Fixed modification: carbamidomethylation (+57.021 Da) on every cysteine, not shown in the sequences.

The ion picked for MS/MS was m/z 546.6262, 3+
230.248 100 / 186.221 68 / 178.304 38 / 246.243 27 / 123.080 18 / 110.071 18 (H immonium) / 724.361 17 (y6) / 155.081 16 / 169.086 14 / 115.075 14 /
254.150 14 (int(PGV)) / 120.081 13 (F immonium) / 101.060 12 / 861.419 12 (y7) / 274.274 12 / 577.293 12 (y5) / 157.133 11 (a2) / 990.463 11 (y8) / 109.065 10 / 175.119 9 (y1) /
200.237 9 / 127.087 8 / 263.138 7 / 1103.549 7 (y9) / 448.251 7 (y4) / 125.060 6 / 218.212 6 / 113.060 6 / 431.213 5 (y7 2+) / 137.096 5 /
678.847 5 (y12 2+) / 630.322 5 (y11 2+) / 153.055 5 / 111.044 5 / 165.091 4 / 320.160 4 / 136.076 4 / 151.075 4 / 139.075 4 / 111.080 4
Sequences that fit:
1. ALPPGVLEHFETATR - secure
Chemical formula: C74H116N20O22
Calculated monoisotopic mass: 1636.8573 Da
Error: -0.3 ppm
Measured neutral mass: 1636.857 Da
Specificity: one end was not made by the enzyme
Residues the ladder does not order: A1-P3, G5-V6, T12-T14

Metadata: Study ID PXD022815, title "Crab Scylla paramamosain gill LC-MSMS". Sample from Scylla paramamosain. Digested with trypsin. Mass spectrometer: Orbitrap Fusion Lumos. Fragmentation method: HCD.